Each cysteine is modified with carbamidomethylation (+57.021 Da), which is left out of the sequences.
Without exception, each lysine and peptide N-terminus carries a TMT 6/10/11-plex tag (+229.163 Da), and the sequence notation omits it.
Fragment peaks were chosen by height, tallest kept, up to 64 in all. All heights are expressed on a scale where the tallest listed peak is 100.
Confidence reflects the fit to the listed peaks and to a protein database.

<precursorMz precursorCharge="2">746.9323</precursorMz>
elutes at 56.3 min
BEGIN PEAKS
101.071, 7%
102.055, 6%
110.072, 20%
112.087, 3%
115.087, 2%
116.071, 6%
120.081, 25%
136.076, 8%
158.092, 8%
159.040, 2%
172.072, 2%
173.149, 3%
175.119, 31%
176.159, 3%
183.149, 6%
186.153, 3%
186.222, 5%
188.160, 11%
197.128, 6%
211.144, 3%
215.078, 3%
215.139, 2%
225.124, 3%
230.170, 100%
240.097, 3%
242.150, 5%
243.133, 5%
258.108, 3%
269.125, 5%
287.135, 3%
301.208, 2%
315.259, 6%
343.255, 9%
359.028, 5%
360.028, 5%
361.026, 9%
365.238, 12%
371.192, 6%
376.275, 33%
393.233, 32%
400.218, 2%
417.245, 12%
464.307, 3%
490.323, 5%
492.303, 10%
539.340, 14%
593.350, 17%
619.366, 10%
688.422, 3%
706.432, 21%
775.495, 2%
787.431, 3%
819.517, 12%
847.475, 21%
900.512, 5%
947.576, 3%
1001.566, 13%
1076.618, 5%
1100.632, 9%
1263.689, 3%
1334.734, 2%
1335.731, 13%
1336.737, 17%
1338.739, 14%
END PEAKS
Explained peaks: 175.12 -> y1 +R, 417.25 -> y3 +LE, 787.43 -> y6 +LQE, 900.51 -> y7 +L, 1001.57 -> y8 +T, 1100.63 -> y9 +V, 393.23 -> b1 +Y, 492.30 -> b2 +V, 593.35 -> b3 +T, 706.43 -> b4 +L, 819.52 -> b5 +L, 947.58 -> b6 +Q, 1076.62 -> b7 +E, 158.09 -> y1-NH3, 287.14 -> y2-NH3, 400.22 -> y3-NH3, 688.42 -> b4-H2O, 365.24 -> a1, 464.31 -> a2, 371.19 -> internal LQE, 101.07 -> imm. Q, 102.06 -> imm. E, 112.09 -> imm. R-NH3, 136.08 -> imm. Y, 230.17 -> tag ion
Ranked matches:
1. YVTLLQELER | 0.99
Modified residues: only the fixed ones; Precursor mass error: +0.0 ppm; Intensity explained: 53%; Backbone bonds with an ion: 8 of 9; Protein: Rho guanine nucleotide exchange factor 6 (Arhgef6, Q8K4I3); Location: 382-391; Taxon: Mus musculus; Order not fixed by the main ion series: L8-E9

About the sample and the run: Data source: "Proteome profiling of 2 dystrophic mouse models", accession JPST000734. Sample from Mus musculus. Experimental condition: strain: C57BL/6 background; material: tibialis anterior muscle; health: mixed: healthy and Duchenne muscular dystrophy models; multiplexed genotypes: wild type, mdx, mdx52 (3 mice each); fraction: IEF fraction 56. Enzyme: trypsin. Instrument: Q Exactive; fragmentation: HCD.